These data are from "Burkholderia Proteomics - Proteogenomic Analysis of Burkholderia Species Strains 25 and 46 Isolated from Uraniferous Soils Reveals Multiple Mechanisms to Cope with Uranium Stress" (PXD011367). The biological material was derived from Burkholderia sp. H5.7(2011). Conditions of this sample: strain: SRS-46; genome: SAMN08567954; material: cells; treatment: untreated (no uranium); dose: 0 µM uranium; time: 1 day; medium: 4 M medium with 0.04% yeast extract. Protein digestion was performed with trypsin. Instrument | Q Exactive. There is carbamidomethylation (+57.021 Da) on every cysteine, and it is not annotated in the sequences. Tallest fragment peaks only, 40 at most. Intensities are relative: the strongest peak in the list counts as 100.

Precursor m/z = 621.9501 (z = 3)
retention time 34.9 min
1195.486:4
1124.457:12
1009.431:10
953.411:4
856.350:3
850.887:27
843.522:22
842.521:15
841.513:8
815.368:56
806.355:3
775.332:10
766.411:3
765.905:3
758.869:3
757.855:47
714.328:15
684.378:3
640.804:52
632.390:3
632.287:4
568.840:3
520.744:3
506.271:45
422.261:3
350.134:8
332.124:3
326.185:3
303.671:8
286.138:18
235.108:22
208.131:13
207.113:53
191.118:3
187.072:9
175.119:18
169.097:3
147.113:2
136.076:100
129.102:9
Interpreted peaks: {"y1": 175.119, "y4": 506.271, "y11++": 640.804, "y13++": 757.855, "y14++": 815.368, "y15++": 850.887, "b2": 235.108, "b3": 350.134, "y3-NH3": 326.185, "y11-NH3++": 632.287, "y14-H2O++": 806.355, "b3-H2O": 332.124, "a2": 207.113, "int. PA": 169.097, "int. AD": 187.072, "imm. Y": 136.076}
Putative peptide: YADSFPAGYRDDYPAR (fairly high)
Mods: none
Theoretical neutral mass: 1862.8224 Da
Mass error: +3.3 ppm
Share of listed intensity explained: 72%
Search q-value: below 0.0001
Residues whose order the peaks leave open: S4-F5, P6-D12, Y13-A15